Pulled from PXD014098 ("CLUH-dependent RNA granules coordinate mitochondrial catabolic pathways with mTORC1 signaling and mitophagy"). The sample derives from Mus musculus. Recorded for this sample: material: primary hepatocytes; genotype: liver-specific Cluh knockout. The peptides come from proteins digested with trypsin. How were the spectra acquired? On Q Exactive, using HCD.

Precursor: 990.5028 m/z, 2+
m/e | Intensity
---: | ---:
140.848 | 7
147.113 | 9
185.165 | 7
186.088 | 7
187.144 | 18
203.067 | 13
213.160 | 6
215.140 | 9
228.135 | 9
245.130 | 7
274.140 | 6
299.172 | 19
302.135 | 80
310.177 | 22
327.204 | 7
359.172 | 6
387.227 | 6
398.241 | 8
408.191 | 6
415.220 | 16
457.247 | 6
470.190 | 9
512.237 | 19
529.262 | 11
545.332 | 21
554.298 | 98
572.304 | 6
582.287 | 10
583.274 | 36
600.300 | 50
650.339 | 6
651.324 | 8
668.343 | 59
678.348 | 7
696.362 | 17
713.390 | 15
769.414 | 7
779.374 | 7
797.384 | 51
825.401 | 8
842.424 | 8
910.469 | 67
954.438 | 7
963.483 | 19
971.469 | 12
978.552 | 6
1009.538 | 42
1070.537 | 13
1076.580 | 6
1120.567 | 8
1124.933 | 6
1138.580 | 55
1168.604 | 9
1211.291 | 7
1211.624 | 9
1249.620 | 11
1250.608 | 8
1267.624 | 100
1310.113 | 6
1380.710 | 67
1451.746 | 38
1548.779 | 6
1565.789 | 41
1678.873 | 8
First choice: SDVLNALEEVIENPFYK
Probability correct: 99%
Molecular formula: C90H138N20O30
Monoisotopic mass: 1978.9888 Da
Precursor neutral mass: 1978.991 Da
Peaks accounted for: 147.113 = y1, 185.165 = internal-VL-CO, 186.088 = internal-NA, 203.067 = b2, 213.160 = internal-VL, 228.135 = internal-LN, 245.130 = internal-PF, 274.140 = a3, 299.172 = internal-LNA, 302.135 = b3, 310.177 = y2, 327.204 = internal-VLN, 359.172 = internal-NPF, 387.227 = a4, 398.241 = internal-VLNA, 408.191 = internal-PFY, 415.220 = b4, 457.247 = y3, 512.237 = b5-NH3, 529.262 = b5, 554.298 = y4, 572.304 = a6, 582.287 = b6-H2O, 583.274 = b6-NH3, 600.300 = b6, 668.343 = y5, 696.362 = b7-NH3, 713.390 = b7, 779.374 = y6-H2O, 797.384 = y6, 825.401 = b8-NH3, 842.424 = b8, 910.469 = y7, 954.438 = b9-NH3, 971.469 = b9, 1009.538 = y8, 1070.537 = b10, 1120.567 = y9-H2O, 1138.580 = y9, 1249.620 = y10-H2O, 1250.608 = y10-NH3, 1267.624 = y10, 1380.710 = y11, 1451.746 = y12, 1565.789 = y13, 1678.873 = y14